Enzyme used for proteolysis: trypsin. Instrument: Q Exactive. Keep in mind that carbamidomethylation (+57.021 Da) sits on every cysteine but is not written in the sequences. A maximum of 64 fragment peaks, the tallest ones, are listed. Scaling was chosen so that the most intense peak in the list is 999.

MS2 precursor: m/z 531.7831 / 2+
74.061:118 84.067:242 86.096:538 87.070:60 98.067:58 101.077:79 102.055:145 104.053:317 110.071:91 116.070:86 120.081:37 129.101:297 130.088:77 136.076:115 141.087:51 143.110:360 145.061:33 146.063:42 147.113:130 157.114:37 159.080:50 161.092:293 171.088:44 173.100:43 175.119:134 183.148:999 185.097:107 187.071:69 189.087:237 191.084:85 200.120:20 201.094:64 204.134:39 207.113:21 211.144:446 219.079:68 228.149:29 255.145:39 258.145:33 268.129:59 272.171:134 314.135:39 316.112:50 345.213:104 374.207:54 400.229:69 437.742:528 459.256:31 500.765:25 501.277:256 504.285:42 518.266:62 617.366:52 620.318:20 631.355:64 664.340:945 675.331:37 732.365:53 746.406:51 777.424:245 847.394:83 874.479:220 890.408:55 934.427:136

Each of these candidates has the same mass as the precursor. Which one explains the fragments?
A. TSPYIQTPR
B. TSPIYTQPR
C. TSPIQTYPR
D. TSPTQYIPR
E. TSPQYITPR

TSPIYTQPR, candidate B. Matches among the b and y ions: 7 for A, 9 for B, 7 for C, 6 for D and 6 for E.

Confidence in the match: 0.99
Peak assignments: 74.061 = a1, 86.096 = Imm-L/I, 136.076 = Imm-Y, 161.092 = a2, 175.119 = y1, 183.148 = int. PI-CO, 189.087 = b2, 211.144 = int. PI, 255.145 = y2-NH3, 258.145 = a3, 268.129 = b3-H2O, 272.171 = y2, 374.207 = int. PIY, 400.229 = y3, 437.742 = y7++, 501.277 = y4, 664.340 = y5, 777.424 = y6, 874.479 = y7